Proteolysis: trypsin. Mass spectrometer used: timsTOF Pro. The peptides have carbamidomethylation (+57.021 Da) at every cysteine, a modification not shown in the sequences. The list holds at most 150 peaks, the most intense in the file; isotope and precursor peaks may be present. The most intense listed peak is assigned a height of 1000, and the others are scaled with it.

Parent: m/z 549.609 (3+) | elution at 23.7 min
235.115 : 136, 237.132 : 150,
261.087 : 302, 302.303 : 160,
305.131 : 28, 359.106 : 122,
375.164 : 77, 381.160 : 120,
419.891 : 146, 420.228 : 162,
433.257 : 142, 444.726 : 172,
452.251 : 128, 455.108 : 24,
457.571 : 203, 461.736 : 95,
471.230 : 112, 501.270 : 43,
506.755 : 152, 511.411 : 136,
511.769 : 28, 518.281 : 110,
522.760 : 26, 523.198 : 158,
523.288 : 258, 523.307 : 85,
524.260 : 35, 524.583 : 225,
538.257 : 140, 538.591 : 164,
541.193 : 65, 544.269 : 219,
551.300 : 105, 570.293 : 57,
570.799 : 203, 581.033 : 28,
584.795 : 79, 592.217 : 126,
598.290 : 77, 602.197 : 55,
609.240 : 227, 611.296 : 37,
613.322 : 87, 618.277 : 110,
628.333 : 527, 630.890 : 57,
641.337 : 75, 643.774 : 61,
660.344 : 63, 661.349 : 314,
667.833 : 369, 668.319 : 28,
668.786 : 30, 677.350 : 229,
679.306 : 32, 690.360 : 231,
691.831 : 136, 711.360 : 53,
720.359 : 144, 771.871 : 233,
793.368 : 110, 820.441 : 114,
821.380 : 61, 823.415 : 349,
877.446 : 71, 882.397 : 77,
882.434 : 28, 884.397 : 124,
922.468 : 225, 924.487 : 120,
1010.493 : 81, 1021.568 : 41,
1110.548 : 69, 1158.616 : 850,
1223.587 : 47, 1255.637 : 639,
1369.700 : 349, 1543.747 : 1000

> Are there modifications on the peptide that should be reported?
None to report.

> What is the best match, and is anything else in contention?
NYNPHVVYHAAAYK [near certain]

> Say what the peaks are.
1158.616 is y10, 1255.637 is y11, 628.333 is y11^2, 823.415 is y7, 1369.700 is y12, 261.087 is b2-NH3, 523.288 is y5, 609.240 is b5-NH3, 922.468 is y8, 433.257 is int PHVV, 452.251 is y4, 461.736 is y8^2, 375.164 is int YNP, 598.290 is b10^2, 660.344 is y6, 1021.568 is y9

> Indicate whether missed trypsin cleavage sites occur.
No.

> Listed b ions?
b10.